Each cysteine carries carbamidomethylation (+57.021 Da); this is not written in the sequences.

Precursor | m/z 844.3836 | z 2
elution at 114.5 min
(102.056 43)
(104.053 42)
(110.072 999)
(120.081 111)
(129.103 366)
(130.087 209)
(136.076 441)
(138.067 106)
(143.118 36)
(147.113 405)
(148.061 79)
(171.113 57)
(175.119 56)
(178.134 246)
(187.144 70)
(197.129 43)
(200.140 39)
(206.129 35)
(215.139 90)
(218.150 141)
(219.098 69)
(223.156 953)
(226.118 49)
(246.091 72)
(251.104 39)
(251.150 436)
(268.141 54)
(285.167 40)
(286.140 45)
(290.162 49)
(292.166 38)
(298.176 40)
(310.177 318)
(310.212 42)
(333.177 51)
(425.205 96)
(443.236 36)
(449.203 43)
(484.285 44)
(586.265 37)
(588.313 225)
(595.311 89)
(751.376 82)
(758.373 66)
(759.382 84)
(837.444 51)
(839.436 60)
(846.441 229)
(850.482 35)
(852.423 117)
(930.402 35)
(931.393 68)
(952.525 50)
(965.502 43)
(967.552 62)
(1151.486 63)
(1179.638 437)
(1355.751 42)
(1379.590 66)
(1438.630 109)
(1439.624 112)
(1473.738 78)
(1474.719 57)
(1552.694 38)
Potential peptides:
  HIGYDNTEYGIDYK (prob. 0.99)
Chemical formula: C76H106N18O26
Monoisotopic mass: 1686.7526 Da
Precursor error: +0.0 ppm
Bonds covered: 7 of 13
Source protein: S-adenosylmethionine synthase (metK, Q7WQX8)
Residues: 77-90
Measured neutral mass: 1686.753 Da
Residues the ladder does not order: H1-I2, G3-D5, N6-E8, G10-I11
What each peak is:
imm E: 102.056
imm H: 110.072
y1-H2O: 129.103
y1-NH3: 130.087
imm Y: 136.076
int. IG-CO: 143.118
y1: 147.113
int. IG: 171.113
a2: 223.156
b2: 251.150
int. GID: 286.140
b3-H2O: 290.162
y2-H2O: 292.166
y2: 310.177
y3: 425.205
int. IGYD: 449.203
b5: 586.265
y5: 595.311
y6: 758.373
b8: 930.402

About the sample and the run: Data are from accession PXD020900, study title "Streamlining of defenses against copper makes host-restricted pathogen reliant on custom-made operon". Species sampled: Bordetella bronchiseptica. Conditions of this sample: material: cells; medium: Stainer-Scholte medium. Enzyme: trypsin. MS used: Q Exactive.